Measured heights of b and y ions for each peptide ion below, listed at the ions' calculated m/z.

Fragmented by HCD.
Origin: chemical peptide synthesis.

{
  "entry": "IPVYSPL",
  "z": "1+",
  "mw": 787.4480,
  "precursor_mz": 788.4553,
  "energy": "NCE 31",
  "masses": [211.144, 229.155, 310.213, 316.187, 473.276, 560.308],
  "heights": [66, 100, 70, 50, 51, 82],
  "ion": ["b2+", "y2+", "b3+", "y3+", "b4+", "b5+"]
}

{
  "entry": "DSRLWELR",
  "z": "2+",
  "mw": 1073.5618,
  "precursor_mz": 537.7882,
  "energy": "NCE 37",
  "masses": [175.119, 203.066, 288.203, 359.167, 417.246, 436.759, 472.251, 480.275, 603.325, 658.331, 716.409, 787.373, 900.457],
  "heights": [34, 5, 60, 8, 8, 3, 4, 100, 20, 7, 17, 25, 3],
  "ion": ["y1+", "b2+", "y2+", "b3+", "y3+", "y6++", "b4+", "y7++", "y4+", "b5+", "y5+", "b6+", "b7+"]
}

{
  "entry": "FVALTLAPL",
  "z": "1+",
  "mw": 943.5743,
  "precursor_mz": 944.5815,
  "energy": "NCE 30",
  "masses": [132.102, 229.155, 300.192, 318.181, 431.265, 532.313, 645.397, 716.434],
  "heights": [11, 70, 18, 100, 29, 52, 33, 18],
  "ion": ["y1+", "y2+", "y3+", "b3+", "b4+", "b5+", "b6+", "b7+"]
}

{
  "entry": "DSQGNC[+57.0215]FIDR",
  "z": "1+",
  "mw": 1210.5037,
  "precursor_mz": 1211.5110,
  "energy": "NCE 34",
  "masses": [175.119, 290.146, 331.125, 403.230, 502.189, 550.298, 662.220, 710.329, 809.288, 824.372, 881.393, 922.372, 1009.452, 1096.484],
  "heights": [100, 5, 1, 4, 6, 7, 9, 6, 4, 3, 3, 2, 3, 78],
  "ion": ["y1+", "y2+", "b3+", "y3+", "b5+", "y4+", "b6+", "y5+", "b7+", "y6+", "y7+", "b8+", "y8+", "y9+"]
}

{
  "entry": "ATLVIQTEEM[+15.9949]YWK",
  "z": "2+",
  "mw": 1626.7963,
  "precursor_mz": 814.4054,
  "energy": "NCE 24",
  "masses": [147.113, 173.092, 286.176, 333.192, 385.245, 496.255, 498.329, 565.745, 622.287, 626.387, 643.291, 671.821, 727.435, 728.363, 772.333, 901.376, 985.520, 1002.424, 1130.482, 1132.555, 1243.566, 1295.619, 1342.635, 1455.719, 1481.698],
  "heights": [16, 5, 38, 14, 86, 14, 30, 3, 14, 8, 8, 5, 8, 14, 16, 24, 3, 65, 81, 5, 100, 5, 24, 5, 5],
  "ion": ["y1+", "b2+", "b3+", "y2+", "b4+", "y3+", "b5+", "y8++", "y9++", "b6+", "y4+", "y10++", "b7+", "y11++", "y5+", "y6+", "b9+", "y7+", "y8+", "b10+", "y9+", "b11+", "y10+", "y11+", "b12+"]
}

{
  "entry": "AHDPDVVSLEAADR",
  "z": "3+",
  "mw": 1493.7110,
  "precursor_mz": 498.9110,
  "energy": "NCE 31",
  "masses": [175.119, 209.103, 290.146, 318.143, 324.130, 337.677, 361.183, 367.677, 411.193, 432.220, 536.210, 561.263, 635.278, 674.347, 734.347, 761.379, 821.379, 860.447, 934.463],
  "heights": [25, 12, 7, 3, 29, 3, 22, 3, 6, 71, 30, 100, 99, 29, 25, 88, 17, 4, 4],
  "ion": ["y1+", "b2+", "y2+", "b6++", "b3+", "y6++", "y3+", "b7++", "b8++", "y4+", "b5+", "y5+", "b6+", "y6+", "b7+", "y7+", "b8+", "y8+", "b9+"]
}

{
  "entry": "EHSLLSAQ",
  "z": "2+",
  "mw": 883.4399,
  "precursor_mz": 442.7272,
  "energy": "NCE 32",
  "masses": [147.076, 218.114, 267.109, 305.146, 354.141, 467.225, 580.309, 667.341],
  "heights": [100, 20, 36, 3, 31, 20, 17, 9],
  "ion": ["y1+", "y2+", "b2+", "y3+", "b3+", "b4+", "b5+", "b6+"]
}

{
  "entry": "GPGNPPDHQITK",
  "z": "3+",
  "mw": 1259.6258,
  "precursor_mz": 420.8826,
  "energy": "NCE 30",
  "masses": [147.113, 155.081, 212.103, 248.160, 313.685, 326.146, 361.245, 419.725, 468.251, 489.303, 525.272, 553.783, 626.362, 741.389, 838.442, 935.495],
  "heights": [11, 20, 6, 11, 5, 8, 3, 18, 100, 4, 2, 5, 9, 5, 26, 10],
  "ion": ["y1+", "b2+", "b3+", "y2+", "y5++", "b4+", "y3+", "y7++", "y8++", "y4+", "y9++", "y10++", "y5+", "y6+", "y7+", "y8+"]
}

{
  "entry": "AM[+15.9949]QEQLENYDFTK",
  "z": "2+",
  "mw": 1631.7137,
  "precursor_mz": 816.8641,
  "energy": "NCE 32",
  "masses": [147.113, 219.080, 248.160, 347.138, 395.229, 476.181, 510.256, 604.240, 673.319, 717.324, 787.362, 846.366, 916.405, 1029.489, 1123.472, 1157.547, 1286.590, 1414.649],
  "heights": [39, 99, 86, 50, 92, 40, 67, 14, 51, 15, 81, 6, 100, 81, 8, 46, 47, 31],
  "ion": ["y1+", "b2+", "y2+", "b3+", "y3+", "b4+", "y4+", "b5+", "y5+", "b6+", "y6+", "b7+", "y7+", "y8+", "b9+", "y9+", "y10+", "y11+"]
}

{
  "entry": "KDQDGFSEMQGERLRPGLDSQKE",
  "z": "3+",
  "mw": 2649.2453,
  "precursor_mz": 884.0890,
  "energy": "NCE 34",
  "masses": [148.060, 244.129, 276.155, 372.188, 404.214, 487.215, 491.246, 544.236, 606.273, 649.862, 691.305, 742.894, 806.924, 872.444, 873.431, 889.418, 936.965, 980.481, 1029.532, 1054.016, 1080.511, 1082.526, 1124.027, 1140.040, 1142.616, 1188.056, 1204.069, 1261.582],
  "heights": [6, 47, 47, 15, 2, 40, 28, 2, 4, 13, 4, 6, 4, 32, 32, 6, 6, 28, 2, 13, 19, 100, 4, 43, 4, 21, 36, 49],
  "ion": ["y1+", "b2+", "y2+", "b3+", "y3+", "b4+", "y4+", "b5+", "y5+", "y11++", "b6+", "y13++", "y14++", "y15++", "y8+", "b15++", "y16++", "y17++", "y9+", "y18++", "b19++", "y19++", "b20++", "y20++", "y10+", "b21++", "y21++", "y22++"]
}

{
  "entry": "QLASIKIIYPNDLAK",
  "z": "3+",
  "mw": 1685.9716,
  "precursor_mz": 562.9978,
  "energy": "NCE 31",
  "masses": [147.113, 218.150, 242.150, 313.187, 329.182, 331.234, 410.714, 446.261, 560.304, 587.845, 657.357, 687.903, 723.422, 754.482, 779.964, 820.420, 933.504, 1046.588, 1174.683],
  "heights": [6, 5, 7, 3, 21, 7, 8, 4, 8, 6, 100, 3, 18, 2, 3, 50, 27, 11, 2],
  "ion": ["y1+", "y2+", "b2+", "b3+", "y6++", "y3+", "y7++", "y4+", "y5+", "y10++", "y6+", "y12++", "y13++", "b7+", "y14++", "y7+", "y8+", "y9+", "y10+"]
}

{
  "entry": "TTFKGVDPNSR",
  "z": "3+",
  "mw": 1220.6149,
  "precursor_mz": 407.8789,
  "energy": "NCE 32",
  "masses": [175.119, 203.103, 237.127, 262.151, 344.175, 376.194, 436.733, 473.247, 510.267, 535.287, 560.791, 588.274, 634.356, 687.342, 744.363, 749.383, 872.458],
  "heights": [3, 8, 16, 9, 2, 21, 16, 100, 4, 2, 2, 8, 2, 4, 32, 2, 5],
  "ion": ["y1+", "b2+", "y4++", "y2+", "y6++", "y3+", "y8++", "y4+", "y9++", "b5+", "y10++", "y5+", "b6+", "y6+", "y7+", "b7+", "y8+"]
}